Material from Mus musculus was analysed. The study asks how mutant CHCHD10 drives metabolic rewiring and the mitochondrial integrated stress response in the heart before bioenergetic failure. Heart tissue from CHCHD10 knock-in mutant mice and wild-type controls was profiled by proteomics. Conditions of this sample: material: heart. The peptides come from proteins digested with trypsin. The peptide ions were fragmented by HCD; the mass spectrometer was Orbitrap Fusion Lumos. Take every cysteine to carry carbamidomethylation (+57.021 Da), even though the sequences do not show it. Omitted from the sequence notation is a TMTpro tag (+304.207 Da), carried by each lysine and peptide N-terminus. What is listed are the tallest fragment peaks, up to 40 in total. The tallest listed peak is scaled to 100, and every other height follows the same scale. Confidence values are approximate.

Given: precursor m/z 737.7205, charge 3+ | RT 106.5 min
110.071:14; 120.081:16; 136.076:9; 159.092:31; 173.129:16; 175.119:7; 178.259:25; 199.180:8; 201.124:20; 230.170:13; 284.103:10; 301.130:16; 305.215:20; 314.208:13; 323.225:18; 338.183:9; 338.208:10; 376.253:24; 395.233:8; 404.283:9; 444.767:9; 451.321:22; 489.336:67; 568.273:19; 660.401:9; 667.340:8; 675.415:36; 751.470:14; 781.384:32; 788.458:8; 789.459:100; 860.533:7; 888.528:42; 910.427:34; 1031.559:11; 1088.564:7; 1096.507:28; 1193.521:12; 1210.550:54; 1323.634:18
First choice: AIWNVINWENVTERY
Assignment confidence: very high
Could also be: n/a
Modifications: only the fixed ones | Molecular formula: C96[13C]7H152N24[15N]2O28 | Precursor mass error: -2.2 ppm | Intensity explained: 72% | Cleavages seen: 12 of 14 | Protein match: Superoxide dismutase [Mn], mitochondrial (Sod2, P09671) | Protein positions: 203-217 | Species: Mus musculus | Neutral mass: 2210.140 Da | Order taken from the database: T12-E13, R14-Y15
Matched peaks:
110.071:14 <?>; 120.081:16 <?>; 136.076:9 <imm(Y)>; 159.092:31 <imm(W)>; 173.129:16 <internal VT-CO>; 175.119:7 <?>; 178.259:25 <?>; 199.180:8 <?>; 201.124:20 <internal VT>; 230.170:13 <?>; 284.103:10 <?>; 301.130:16 <internal WN>; 305.215:20 <cleaved tag>; 314.208:13 <?>; 323.225:18 <?>; 338.183:9 <y2>; 338.208:10 <?>; 376.253:24 <b1>; 395.233:8 <?>; 404.283:9 <?>; 444.767:9 <?>; 451.321:22 <?>; 489.336:67 <b2>; 568.273:19 <y4>; 660.401:9 <?>; 667.340:8 <y5>; 675.415:36 <b3>; 751.470:14 <?>; 781.384:32 <y6>; 788.458:8 <?>; 789.459:100 <b4>; 860.533:7 <a5>; 888.528:42 <b5>; 910.427:34 <y7>; 1031.559:11 <?>; 1088.564:7 <?>; 1096.507:28 <y8>; 1193.521:12 <y9-NH3>; 1210.550:54 <y9>; 1323.634:18 <y10>